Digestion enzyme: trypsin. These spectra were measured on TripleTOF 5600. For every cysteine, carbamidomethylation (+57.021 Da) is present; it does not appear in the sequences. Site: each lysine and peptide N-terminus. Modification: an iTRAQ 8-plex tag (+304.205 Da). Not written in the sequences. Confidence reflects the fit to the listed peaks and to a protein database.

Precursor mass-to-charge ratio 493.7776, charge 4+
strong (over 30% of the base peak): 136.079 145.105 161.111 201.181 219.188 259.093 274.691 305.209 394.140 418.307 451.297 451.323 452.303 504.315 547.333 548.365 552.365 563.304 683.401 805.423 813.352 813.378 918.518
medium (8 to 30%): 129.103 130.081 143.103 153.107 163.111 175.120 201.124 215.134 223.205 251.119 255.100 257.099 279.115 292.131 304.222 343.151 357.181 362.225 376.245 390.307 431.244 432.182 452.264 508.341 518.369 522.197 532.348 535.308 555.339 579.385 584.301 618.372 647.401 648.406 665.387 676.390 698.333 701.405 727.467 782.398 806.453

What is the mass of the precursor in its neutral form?
M = (m/z − 1.00728) × 4 = 1971.081 Da.

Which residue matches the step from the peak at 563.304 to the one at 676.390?
Observed difference: 113.086. Matching residue: leucine or isoleucine (L/I). Residue mass: 113.084.

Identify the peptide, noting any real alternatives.
  GSNIELFMDIPK (secure, 99%)

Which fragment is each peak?
y2++ at 274.691, whole tag at 305.209, int. FMD at 394.140, y1 at 451.323, a3 at 535.308, y2 at 548.365, b3 at 563.304, b4 at 676.390, b5 at 805.423, b6 at 918.518

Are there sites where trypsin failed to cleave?
No site was missed.

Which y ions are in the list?
y1 and y2.